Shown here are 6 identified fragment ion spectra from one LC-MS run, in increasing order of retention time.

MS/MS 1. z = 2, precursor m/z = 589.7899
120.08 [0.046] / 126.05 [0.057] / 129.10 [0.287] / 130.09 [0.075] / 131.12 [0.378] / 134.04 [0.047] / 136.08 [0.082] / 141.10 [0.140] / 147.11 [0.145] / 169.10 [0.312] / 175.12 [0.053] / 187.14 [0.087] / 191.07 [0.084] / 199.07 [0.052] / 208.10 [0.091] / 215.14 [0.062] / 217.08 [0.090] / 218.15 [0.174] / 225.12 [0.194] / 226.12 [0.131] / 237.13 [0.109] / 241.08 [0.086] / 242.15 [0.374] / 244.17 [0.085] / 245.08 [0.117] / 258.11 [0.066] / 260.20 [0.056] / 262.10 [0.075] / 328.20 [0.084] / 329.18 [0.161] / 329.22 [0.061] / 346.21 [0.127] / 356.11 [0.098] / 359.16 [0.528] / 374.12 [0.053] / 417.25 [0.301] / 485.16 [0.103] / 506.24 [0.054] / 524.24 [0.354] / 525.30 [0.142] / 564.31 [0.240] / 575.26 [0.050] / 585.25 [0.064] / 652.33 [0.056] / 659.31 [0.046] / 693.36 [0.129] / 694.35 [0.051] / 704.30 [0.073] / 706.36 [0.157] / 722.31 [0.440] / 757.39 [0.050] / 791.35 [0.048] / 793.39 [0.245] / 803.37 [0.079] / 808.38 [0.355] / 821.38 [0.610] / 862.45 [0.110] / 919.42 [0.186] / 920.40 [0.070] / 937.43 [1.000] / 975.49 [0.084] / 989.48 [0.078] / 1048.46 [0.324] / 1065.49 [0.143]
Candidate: IQEDEFAQAK
Confidence: 99%
Labelled peaks: 120.08 immonium F | 129.10 y1-H2O | 130.09 y1-NH3 | 147.11 y1 | 217.08 internal ED-CO | 218.15 y2 | 225.12 b2-NH3 | 242.15 b2 | 245.08 internal ED | 258.11 internal QE | 328.20 y3-H2O | 329.18 y3-NH3 | 346.21 y3 | 417.25 y4 | 524.24 y9-H2O^2 | 564.31 y5 | 693.36 y6 | 791.35 y7-NH3 | 808.38 y7 | 919.42 y8-H2O | 920.40 y8-NH3 | 937.43 y8 | 1048.46 y9-NH3 | 1065.49 y9

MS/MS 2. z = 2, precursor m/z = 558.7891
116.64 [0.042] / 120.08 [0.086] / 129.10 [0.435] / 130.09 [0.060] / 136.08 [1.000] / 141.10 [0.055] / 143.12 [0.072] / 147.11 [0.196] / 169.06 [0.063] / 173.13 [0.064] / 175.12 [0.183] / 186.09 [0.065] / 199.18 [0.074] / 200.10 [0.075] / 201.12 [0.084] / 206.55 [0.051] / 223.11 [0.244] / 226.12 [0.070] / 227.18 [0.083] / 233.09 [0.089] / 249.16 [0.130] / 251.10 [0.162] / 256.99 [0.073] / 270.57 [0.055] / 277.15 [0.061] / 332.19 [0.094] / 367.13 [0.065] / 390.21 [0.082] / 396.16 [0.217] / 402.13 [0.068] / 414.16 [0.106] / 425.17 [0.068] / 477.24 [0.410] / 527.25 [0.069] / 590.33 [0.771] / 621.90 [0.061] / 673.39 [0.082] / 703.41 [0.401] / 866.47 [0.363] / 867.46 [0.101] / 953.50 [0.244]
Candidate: YSYIISSQR
Confidence: 99%
Labelled peaks: 136.08 immonium Y | 173.13 internal IS-CO | 175.12 y1 | 199.18 internal II-CO | 201.12 internal IS | 223.11 a2 | 227.18 internal II | 233.09 b2-H2O | 249.16 internal YI-CO | 251.10 b2 | 277.15 internal YI | 390.21 y3 | 396.16 b3-H2O | 414.16 b3 | 477.24 y4 | 527.25 b4 | 590.33 y5 | 703.41 y6 | 866.47 y7 | 953.50 y8

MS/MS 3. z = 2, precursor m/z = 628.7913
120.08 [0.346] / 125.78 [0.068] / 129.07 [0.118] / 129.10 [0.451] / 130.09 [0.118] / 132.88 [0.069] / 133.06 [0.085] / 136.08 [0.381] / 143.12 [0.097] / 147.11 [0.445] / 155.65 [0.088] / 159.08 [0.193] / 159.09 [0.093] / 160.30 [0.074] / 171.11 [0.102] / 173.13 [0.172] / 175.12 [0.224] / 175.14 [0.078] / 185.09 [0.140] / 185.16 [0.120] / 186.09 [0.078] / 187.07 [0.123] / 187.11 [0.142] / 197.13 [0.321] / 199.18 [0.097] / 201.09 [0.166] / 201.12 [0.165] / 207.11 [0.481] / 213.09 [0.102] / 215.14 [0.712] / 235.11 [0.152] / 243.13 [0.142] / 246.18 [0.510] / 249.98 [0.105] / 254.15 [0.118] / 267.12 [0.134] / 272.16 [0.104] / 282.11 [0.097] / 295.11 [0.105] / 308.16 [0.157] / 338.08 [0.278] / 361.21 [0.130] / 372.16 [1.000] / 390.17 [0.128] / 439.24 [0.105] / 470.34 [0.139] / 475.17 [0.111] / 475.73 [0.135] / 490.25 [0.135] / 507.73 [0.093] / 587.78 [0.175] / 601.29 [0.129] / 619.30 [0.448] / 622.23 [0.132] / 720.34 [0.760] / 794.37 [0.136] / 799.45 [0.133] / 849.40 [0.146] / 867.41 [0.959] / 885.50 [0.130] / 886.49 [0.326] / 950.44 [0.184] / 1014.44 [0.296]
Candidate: EIM[+15.9949]FTEEDVK
Confidence: 99%
Labelled peaks: 120.08 immonium F | 129.10 y1-H2O | 130.09 y1-NH3 | 147.11 y1 | 215.14 a2 | 243.13 b2 | 246.18 y2 | 267.12 internal M[+15.9949]F-CO | 295.11 internal M[+15.9949]F | 361.21 y3 | 372.16 b3-H2O | 390.17 b3 | 475.17 internal TEED | 475.73 y8-CH4SO^2 | 490.25 y4 | 507.73 y8^2 | 619.30 y5 | 720.34 y6 | 849.40 y7-H2O | 867.41 y7 | 1014.44 y8

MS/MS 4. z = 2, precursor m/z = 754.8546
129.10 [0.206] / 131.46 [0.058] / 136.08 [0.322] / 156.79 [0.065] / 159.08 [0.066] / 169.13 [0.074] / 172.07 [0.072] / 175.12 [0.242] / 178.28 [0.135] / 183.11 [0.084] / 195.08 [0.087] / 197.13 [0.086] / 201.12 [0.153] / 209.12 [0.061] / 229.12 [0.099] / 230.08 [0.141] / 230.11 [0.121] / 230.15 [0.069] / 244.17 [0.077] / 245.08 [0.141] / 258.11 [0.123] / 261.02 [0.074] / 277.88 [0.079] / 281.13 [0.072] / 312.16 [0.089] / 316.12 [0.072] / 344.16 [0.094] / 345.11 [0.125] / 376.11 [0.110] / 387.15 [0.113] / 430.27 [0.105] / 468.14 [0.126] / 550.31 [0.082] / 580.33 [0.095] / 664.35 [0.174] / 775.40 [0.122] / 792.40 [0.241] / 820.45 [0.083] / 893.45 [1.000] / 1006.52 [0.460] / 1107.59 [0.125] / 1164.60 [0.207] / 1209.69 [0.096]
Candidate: DNDGTITQNEFVR
Confidence: 99%
Labelled peaks: 159.08 internal GT | 175.12 y1 | 230.08 b2 | 230.11 internal TQ | 344.16 internal TQN | 345.11 b3 | 550.31 y4 | 664.35 y5 | 792.40 y6 | 893.45 y7 | 1006.52 y8 | 1107.59 y9 | 1164.60 y10

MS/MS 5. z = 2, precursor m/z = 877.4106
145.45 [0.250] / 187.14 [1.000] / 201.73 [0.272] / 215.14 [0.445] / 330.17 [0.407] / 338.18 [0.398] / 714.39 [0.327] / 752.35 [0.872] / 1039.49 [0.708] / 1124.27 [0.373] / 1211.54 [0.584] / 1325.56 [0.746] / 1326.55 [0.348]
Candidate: TIDVNGDGMVGLDEYR
Confidence: 90%
Labelled peaks: 187.14 a2 | 215.14 b2 | 330.17 b3 | 338.18 y2 | 752.35 y6 | 1039.49 y9 | 1211.54 y11 | 1325.56 y12

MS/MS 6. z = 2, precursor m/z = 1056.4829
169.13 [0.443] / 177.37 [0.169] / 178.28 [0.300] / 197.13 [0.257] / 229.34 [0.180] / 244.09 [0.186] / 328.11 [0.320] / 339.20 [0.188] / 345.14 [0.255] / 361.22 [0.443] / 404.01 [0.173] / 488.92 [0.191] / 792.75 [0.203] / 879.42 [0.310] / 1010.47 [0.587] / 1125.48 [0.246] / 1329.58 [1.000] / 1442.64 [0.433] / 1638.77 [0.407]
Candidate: ETDQPVIGFDMGGTSTDVSR
Confidence: 90%
Labelled peaks: 169.13 internal PV-CO | 197.13 internal PV | 244.09 internal DQ | 328.11 b3-H2O | 345.14 internal TDQ | 361.22 y3 | 879.42 y9 | 1010.47 y10 | 1125.48 y11 | 1329.58 y13 | 1442.64 y14 | 1638.77 y16

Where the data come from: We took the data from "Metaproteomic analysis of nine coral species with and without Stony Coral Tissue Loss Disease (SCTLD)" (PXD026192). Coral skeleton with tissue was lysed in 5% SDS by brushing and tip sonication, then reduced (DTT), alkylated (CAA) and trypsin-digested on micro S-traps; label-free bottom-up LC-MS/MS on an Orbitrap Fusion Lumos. Sample conditions: organism: Pseudodiploria strigosa; material: coral nubbin (tissue with skeleton). The digestion used trypsin. The data come from Orbitrap Fusion Lumos.